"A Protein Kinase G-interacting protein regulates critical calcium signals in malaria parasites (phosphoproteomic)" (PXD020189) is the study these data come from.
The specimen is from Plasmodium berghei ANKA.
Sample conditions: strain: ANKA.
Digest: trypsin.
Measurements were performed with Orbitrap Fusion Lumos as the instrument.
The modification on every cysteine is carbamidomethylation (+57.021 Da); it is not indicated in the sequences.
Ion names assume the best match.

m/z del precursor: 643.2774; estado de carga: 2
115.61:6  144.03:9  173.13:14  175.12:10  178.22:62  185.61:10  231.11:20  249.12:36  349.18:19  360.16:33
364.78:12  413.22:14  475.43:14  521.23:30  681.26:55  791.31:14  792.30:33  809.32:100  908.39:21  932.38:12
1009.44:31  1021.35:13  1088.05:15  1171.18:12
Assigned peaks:
  175.12 y1 +R
  349.18 y3 +SS
  521.23 y5 +GD
  681.26 y6 +C
  809.32 y7 +Q
  908.39 y8 +V
  1009.44 y9 +T
  791.31 y7-H2O
  792.30 y7-NH3
  360.16 b3-H2O
  249.12 a2
Potential peptides:
- EFTVQCGDSSR (almost certain)
Matched intensity: 64%
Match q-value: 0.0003
Protein: DNA topoisomerase 2 (PBANKA_1011400, A0A509AJ99)
Position in protein: 159-169
Observed mass: 1284.540 Da
Residues the ladder does not order: E1-F2, G7-D8